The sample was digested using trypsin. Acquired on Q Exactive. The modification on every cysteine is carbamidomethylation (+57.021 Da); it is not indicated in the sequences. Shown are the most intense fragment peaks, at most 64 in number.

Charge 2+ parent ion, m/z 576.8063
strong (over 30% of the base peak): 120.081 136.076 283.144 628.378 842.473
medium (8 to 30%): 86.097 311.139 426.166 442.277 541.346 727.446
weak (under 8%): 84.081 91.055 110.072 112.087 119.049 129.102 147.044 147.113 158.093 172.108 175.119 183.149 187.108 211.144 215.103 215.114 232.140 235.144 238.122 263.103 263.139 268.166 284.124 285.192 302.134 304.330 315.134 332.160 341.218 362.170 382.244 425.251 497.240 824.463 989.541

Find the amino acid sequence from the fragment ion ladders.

The precursor ion at m/z 576.8063 carries charge 2+, so its neutral mass is 1151.598 Da.

The y series goes from the C-terminus, and its starting value is water plus a proton (19.018):
y1 175.119: +156.101 = R
y2 232.140: +57.021 = G
y4 442.277: +210.137 = a gap (could be L/I + P, in either order)
y5 541.346: +99.069 = V
y6 628.378: +87.032 = S
y7 727.446: +99.068 = V
y8 842.473: +115.027 = D
y9 989.541: +147.068 = F
Difference between MH+ and the last y ion: 163.06 = Y

Stepping through the b ions from the N-terminus, beginning from a proton (1.007):
b2 311.139: +310.132 = a gap (could be F + Y, in either order)
b3 426.166: +115.027 = D

So far the sequence reads YFDVSV<gap 210.137>GR, with masses in place of the unread parts.

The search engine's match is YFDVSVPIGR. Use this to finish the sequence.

- PI: calculated 210.137, observed 210.137
Total: 1151.598 Da calculated, 1151.598 Da from the precursor.

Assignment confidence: 0.99
Ion assignments:
  175.119 y(1)
  232.140 y(2)
  442.277 y(4)
  541.346 y(5)
  628.378 y(6)
  727.446 y(7)
  842.473 y(8)
  989.541 y(9)
  311.139 b(2)
  426.166 b(3)
  158.093 y(1)-17
  215.114 y(2)-17
  425.251 y(4)-17
  824.463 y(8)-18
  283.144 a(2)
  183.149 int PI-28
  187.108 int VS
  211.144 int PI
  215.103 int DV
  263.103 int FD
  268.166 int PIG
  284.124 int DVS-18
  302.134 int DVS
  362.170 int FDV
  86.097 immonium L/I
  112.087 immonium R-17
  120.081 immonium F
  136.076 immonium Y